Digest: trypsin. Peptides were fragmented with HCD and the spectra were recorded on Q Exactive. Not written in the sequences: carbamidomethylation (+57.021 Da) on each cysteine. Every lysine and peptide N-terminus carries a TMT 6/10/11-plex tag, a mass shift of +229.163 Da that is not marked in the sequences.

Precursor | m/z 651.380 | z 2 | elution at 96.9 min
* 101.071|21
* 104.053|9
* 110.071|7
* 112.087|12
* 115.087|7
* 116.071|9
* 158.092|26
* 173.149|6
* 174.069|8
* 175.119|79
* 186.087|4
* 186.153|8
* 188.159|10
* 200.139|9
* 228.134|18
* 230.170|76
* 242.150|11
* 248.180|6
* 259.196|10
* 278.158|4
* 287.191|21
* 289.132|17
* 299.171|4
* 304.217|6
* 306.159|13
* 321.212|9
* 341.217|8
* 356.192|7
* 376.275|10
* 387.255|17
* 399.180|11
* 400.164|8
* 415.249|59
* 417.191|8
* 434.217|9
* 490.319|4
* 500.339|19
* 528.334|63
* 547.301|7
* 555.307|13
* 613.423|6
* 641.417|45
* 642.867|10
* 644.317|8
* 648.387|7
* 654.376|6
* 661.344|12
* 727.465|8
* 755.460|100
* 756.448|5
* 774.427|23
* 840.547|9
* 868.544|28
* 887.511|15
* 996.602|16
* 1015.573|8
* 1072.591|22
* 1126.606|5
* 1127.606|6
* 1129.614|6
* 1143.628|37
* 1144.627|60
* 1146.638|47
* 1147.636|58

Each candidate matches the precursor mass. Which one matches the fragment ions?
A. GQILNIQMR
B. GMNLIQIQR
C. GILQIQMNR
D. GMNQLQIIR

Option A.

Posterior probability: 99%
Peak labels:
mz,ion
101.071,Q immonium
104.053,M immonium
112.087,R-17 immonium
158.092,y1-17
175.119,y1
200.139,internal LN-28
228.134,internal LN
230.170,intact tag
242.150,internal QI
259.196,a1
287.191,b1
289.132,y2-17
306.159,y2
341.217,internal ILN
356.192,internal NIQ
387.255,a2
415.249,b2
417.191,y3-17
434.217,y3
500.339,a3
528.334,b3
547.301,y4
613.423,a4
641.417,b4
642.867,prec-17^2+
644.317,y5-17
661.344,y5
727.465,a5
755.460,b5
774.427,y6
840.547,a6
868.544,b6
887.511,y7
996.602,b7
1015.573,y8